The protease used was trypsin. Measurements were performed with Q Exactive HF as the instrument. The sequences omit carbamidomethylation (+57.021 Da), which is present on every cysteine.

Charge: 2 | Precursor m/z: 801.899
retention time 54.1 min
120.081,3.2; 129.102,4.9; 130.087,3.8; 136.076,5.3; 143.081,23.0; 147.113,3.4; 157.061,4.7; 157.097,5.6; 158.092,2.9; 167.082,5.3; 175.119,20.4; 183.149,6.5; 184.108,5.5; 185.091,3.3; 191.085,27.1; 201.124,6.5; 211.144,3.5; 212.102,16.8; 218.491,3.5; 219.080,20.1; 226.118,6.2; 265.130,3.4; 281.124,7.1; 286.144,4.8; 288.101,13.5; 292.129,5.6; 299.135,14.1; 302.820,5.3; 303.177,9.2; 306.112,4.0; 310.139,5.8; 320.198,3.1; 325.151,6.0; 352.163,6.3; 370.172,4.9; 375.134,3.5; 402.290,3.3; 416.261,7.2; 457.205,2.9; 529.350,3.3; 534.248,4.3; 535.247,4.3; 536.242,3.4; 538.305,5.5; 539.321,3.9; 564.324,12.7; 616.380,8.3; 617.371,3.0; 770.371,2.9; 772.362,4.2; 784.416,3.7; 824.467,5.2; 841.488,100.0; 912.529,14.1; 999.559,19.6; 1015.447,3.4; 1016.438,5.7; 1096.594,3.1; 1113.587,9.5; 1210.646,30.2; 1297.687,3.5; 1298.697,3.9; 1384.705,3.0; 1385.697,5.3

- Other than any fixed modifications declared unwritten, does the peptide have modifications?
  No, none to report.

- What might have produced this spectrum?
  SMSSPNSAPQSLLQR
Est. probability: 99%
Also possible: none close

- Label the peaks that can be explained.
  157.097 → internal SP-CO
158.092 → y1-NH3
167.082 → internal SP-H2O
175.119 → y1
184.108 → internal PN-CO
185.091 → internal SP
191.085 → a2
201.124 → internal SL
212.102 → internal PN
219.080 → b2
226.118 → internal PQ
281.124 → internal SPN-H2O
288.101 → b3-H2O
299.135 → internal SPN
303.177 → y2
306.112 → b3
370.172 → internal PNSA
375.134 → b4-H2O
416.261 → y3
529.350 → y4
539.321 → internal PQSLL
616.380 → y5
824.467 → y7-NH3
841.488 → y7
912.529 → y8
999.559 → y9
1210.646 → y11
1297.687 → y12
1298.697 → y12 isotope

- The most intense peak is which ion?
  Assignment for m/z 841.488: y7, i.e. the last 7 residues (PQSLLQR), charge 1+.

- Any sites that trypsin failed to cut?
  None were missed.

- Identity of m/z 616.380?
  mz=616.380; ion=y5; description=the last 5 residues (SLLQR), charge 1+

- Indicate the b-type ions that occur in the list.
  b2 and b3.